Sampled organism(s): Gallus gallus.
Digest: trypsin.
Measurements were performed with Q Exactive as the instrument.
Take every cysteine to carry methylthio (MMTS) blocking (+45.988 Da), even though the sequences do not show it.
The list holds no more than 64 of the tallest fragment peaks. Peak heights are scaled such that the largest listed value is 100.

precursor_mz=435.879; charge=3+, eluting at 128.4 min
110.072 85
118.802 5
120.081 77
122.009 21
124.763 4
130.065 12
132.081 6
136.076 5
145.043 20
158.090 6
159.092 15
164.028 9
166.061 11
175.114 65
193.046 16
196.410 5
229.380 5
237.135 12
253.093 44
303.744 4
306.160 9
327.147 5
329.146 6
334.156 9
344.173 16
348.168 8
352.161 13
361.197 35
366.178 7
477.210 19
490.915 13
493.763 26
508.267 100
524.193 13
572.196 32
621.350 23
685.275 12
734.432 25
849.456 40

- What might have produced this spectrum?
  - CAVHDLIFWR 0.99

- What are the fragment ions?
  y3 508.267, imm H 110.072, imm F 120.081, int(HD) 253.093, y6 849.456, y2 361.197, b5 572.196, y7++ 493.763, y5 734.432, y4 621.350, a1 122.009, y2-NH3 344.173, a2 193.046, imm W 159.092, int(VHD) 352.161, b6 685.275, int(VH) 237.135, int(FW-CO) 306.160, int(FW) 334.156, int(HDL) 366.178, y1-NH3 158.090

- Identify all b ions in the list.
  b5 and b6.

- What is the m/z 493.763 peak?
  m/z 493.763 is assigned as y7++, that is, the last 7 residues (HDLIFWR), charge 2+.

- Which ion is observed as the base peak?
  The peak at m/z 508.267 is y3: the last 3 residues (FWR), charge 1+.